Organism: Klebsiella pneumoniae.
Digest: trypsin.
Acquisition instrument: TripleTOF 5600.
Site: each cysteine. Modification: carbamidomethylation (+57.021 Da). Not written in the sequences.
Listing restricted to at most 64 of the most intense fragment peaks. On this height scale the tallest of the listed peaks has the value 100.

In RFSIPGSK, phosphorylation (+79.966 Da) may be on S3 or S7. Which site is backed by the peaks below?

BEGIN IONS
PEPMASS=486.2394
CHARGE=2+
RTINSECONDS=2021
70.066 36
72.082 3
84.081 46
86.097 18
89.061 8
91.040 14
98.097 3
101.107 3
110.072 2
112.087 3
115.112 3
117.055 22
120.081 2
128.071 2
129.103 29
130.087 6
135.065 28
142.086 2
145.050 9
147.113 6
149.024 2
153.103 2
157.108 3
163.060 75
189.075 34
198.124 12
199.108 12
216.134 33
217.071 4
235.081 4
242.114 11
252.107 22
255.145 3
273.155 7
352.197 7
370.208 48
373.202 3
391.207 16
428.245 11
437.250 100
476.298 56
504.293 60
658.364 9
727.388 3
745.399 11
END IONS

With the modification on S7 there is a fit to b_3 at 391.207, b_4 at 504.293 and b_6 at 658.364; with it on S3 there is not. The site is S7, and the peptide is written RFSIPGS[+79.9663]K.

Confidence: 0.99
Ions assigned: 437.250 precursor-H3PO4++, 504.293 b_4, 476.298 a_4, 370.208 y_4-H3PO4, 84.081 imm K-NH3, 70.066 imm P, 216.134 y_2-H3PO4, 129.103 y_1-H2O, 86.097 imm L/I, 391.207 b_3, 658.364 b_6, 273.155 y_3-H3PO4, 130.087 y_1-NH3, 147.113 y_1, 727.388 b_7-H3PO4, 373.202 b_3-H2O, 112.087 imm R-NH3, 101.107 imm K, 120.081 imm F